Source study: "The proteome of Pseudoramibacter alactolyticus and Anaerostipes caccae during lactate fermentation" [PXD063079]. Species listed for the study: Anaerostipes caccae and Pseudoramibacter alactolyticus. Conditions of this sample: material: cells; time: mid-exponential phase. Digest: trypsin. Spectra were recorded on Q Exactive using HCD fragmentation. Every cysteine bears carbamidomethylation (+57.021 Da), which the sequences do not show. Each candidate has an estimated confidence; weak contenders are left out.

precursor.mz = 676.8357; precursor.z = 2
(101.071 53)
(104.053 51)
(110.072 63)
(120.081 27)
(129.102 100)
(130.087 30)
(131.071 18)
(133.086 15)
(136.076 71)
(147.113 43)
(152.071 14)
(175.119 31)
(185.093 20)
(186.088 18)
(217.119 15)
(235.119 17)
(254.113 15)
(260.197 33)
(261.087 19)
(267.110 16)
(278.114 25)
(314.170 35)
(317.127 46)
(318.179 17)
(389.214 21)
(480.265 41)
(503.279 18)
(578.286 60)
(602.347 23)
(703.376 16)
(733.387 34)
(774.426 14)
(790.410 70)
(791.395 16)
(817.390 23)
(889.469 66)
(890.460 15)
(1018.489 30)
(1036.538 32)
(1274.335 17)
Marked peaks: 147.113 y1; 318.179 y3; 389.214 y4; 703.376 y7; 790.410 y8; 889.469 y9; 1036.538 y10; 317.127 b3; 129.102 y1-H2O; 130.087 y1-NH3; 101.071 Imm-Q; 104.053 Imm-M; 120.081 Imm-F
Leading candidate: MGQFVSSNIAGNK [0.99]
Modified residues: none; Elemental formula: C57H93N17O19S; Precursor mass error: +1.0 ppm; Intensity explained: 44%